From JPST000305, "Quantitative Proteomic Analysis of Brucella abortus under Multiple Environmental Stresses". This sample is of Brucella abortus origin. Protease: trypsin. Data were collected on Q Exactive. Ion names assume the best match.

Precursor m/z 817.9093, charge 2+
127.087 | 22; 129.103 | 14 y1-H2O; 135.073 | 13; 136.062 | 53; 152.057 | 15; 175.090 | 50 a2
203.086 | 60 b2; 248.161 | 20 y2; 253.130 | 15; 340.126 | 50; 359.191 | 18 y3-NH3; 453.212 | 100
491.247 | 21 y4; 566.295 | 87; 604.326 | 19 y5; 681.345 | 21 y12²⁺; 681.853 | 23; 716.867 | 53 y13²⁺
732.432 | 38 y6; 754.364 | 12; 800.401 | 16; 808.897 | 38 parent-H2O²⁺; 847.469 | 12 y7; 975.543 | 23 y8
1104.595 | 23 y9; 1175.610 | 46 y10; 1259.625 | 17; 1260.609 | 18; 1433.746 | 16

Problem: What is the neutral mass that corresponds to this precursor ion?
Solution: 1633.804 Da, from (m/z − 1.00728) × 2.

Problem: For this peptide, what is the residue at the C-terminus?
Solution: That is lysine (K).

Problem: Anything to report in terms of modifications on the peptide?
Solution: No modifications to list.

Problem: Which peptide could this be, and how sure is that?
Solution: AMAGEAEKDKLDQTK
Match probability: 99%
Runners-up: n/a

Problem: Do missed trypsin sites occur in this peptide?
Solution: n = 2; after K8 and K10.

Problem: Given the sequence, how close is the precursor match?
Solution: Computed m/z 817.9063, giving +3.6 ppm error.